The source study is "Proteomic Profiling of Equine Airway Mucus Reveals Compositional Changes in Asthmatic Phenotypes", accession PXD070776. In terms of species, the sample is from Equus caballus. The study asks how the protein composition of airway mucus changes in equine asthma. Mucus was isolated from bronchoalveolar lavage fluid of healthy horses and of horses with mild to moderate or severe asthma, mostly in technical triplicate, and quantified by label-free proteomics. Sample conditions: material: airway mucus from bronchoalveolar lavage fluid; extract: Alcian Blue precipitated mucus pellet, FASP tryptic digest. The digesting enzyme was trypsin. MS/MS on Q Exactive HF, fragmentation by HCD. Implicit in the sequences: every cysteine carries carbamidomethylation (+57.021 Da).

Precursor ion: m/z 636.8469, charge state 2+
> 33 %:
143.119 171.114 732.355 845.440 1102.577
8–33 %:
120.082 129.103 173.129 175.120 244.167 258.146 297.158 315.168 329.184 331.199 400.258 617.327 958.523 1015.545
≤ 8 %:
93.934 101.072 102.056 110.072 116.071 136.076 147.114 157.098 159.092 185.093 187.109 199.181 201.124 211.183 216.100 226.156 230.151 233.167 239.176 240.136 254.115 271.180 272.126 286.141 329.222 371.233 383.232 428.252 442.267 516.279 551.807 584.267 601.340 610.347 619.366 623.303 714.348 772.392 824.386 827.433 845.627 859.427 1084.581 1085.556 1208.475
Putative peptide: AVSGILDTNASPK, probability 0.99
Monoisotopic mass: 1271.6721 Da; Mass error: +5.6 ppm; Backbone bonds with an ion: 10 of 12; Source protein: 11-beta-hydroxysteroid dehydrogenase 1 (HSD11B1, F7BL00); Protein positions: 284-296; Taxon: Equus caballus; Observed mass: 1271.679 Da; Order taken from the database: A1-V2, N9-A10
Identified fragments: 143.119 (a2); 845.440 (y8); 1102.577 (y11); 171.114 (b2); 732.355 (y7); 258.146 (b3); 244.167 (y2); 617.327 (y6); 1015.545 (y10); 297.158 (b4-H2O); 315.168 (b4); 400.258 (a5); 331.199 (y3); 958.523 (y9); 129.103 (y1-H2O); 147.114 (y1); 230.151 (a3); 827.433 (y8-H2O); 428.252 (b5); 516.279 (y5); 714.348 (y7-H2O); 226.156 (y2-H2O); 216.100 (int(TN)); 187.109 (int(VS)); 185.093 (int(SP)); 371.233 (int(SGIL)); 240.136 (b3-H2O); 1085.556 (y11-NH3); 157.098 (int(SP-CO))